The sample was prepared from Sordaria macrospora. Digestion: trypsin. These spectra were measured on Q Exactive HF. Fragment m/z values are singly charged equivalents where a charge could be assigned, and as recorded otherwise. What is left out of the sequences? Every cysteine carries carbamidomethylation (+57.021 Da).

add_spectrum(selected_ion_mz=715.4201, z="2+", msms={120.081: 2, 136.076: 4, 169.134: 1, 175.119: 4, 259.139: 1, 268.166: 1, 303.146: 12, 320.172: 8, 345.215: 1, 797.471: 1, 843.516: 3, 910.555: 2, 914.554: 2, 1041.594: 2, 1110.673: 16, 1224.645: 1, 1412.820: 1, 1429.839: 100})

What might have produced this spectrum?
YRPVAPIIMITR
Assignment confidence: 99%

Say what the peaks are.
1429.84,p
1110.67,y10
303.15,b2-NH3
320.17,b2
136.08,imm(Y)
175.12,y1
843.52,y7
910.56,b8
1041.59,b9
914.55,y8
797.47,b7
268.17,PVA internal
259.14,y2-NH3

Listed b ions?
b2, b7, b8 and b9.